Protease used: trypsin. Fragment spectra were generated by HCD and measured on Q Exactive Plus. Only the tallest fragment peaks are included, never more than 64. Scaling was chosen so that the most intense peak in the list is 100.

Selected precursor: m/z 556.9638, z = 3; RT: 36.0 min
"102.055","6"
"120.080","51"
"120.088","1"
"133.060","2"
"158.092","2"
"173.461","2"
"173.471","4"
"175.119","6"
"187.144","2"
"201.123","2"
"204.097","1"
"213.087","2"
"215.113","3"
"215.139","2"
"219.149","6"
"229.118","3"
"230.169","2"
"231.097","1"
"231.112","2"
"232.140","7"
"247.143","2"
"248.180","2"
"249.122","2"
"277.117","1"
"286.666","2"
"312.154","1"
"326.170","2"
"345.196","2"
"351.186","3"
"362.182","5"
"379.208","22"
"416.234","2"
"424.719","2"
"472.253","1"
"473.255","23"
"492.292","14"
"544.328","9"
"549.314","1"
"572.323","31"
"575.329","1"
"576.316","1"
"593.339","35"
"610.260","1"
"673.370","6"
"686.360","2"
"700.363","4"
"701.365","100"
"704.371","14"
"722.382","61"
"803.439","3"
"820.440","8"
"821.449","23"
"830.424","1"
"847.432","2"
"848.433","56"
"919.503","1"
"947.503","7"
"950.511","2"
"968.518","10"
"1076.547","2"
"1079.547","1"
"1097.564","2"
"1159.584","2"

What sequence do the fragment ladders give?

The precursor is at m/z 556.9638, its charge is 3+, and its neutral mass is 1667.870 Da.

Starting from water plus a proton (19.018), the y series reads from the C-terminus:
y1 175.119: +156.101 = R
y2 232.140: +57.021 = G
y3 379.208: +147.068 = F
y4 492.292: +113.084 = L/I
y5 593.339: +101.047 = T
y6 722.382: +129.043 = E
y7 821.449: +99.067 = V
y8 968.518: +147.069 = F
y9 1097.564: +129.046 = E
Mass difference, last y ion to MH+: 571.31 = a gap, left open

Starting from a proton (1.007), the b series reads from the N-terminus:
b1 345.196: +344.189 = D with the terminal +229.16
b2 416.234: +71.038 = A
b3 473.255: +57.021 = G
b4 572.323: +99.068 = V
b5 701.365: +129.042 = E
b6 848.433: +147.068 = F
b7 947.503: +99.070 = V
b8 1076.547: +129.044 = E

We match the spectrum to [TMT6plex]-DAGVEFVETLFGR, calculated mass 1667.872 Da. Note that the steps do not separate L from I.

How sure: 99%
Peak labels: 175.12 -> y1+ +R, 232.14 -> y2+ +G, 379.21 -> y3+ +F, 492.29 -> y4+ +L, 593.34 -> y5+ +T, 722.38 -> y6+ +E, 821.45 -> y7+ +V, 968.52 -> y8+ +F, 1097.56 -> y9+ +E, 345.20 -> b1+ +[TMT6plex]-D, 416.23 -> b2+ +A, 473.26 -> b3+ +G, 572.32 -> b4+ +V, 701.37 -> b5+ +E, 848.43 -> b6+ +F, 947.50 -> b7+ +V, 1076.55 -> b8+ +E, 158.09 -> y1-NH3+, 215.11 -> y2-NH3+, 362.18 -> y3-NH3+, 575.33 -> y5-H2O+, 576.32 -> y5-NH3+, 704.37 -> y6-H2O+, 803.44 -> y7-H2O+, 950.51 -> y8-H2O+, 1079.55 -> y9-H2O+, 830.42 -> b6-H2O+, 1159.58 -> b9-H2O+, 544.33 -> a4+, 673.37 -> a5+, 820.44 -> a6+, 919.50 -> a7+, 187.14 -> internal TL-CO, 201.12 -> internal VE-CO, 213.09 -> internal ET-H2O, 215.14 -> internal TL, 219.15 -> internal FV-CO, 229.12 -> internal VE, 231.10 -> internal ET, 247.14 -> internal FV, 249.12 -> internal EF-CO, 277.12 -> internal EF, 102.06 -> immonium E, 120.08 -> immonium F, 230.17 -> whole tag